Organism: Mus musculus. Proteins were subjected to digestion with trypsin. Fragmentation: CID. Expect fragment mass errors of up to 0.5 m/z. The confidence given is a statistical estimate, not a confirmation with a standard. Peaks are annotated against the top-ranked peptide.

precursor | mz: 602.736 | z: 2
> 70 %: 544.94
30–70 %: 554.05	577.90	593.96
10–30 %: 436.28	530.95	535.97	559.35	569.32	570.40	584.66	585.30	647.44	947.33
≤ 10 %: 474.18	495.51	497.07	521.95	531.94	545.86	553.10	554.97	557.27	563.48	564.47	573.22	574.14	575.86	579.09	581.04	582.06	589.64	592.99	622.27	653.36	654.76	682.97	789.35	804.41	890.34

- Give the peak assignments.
  436.28 = y3 +TC(+57.02)R | 789.35 = y6 +S(+79.97)GE | 890.34 = y7 +T | 947.33 = y8 +G | 474.18 = y8++ | 530.95 = y9++ +L | 554.05 = precursor-H3PO4++ | 593.96 = precursor-H2O++

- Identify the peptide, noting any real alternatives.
  GSLGTS(+79.97)GETC(+57.02)R [fairly confident, 90%]; alternatively GSLGT(+79.97)SGETC(+57.02)R [doubtful, 10%]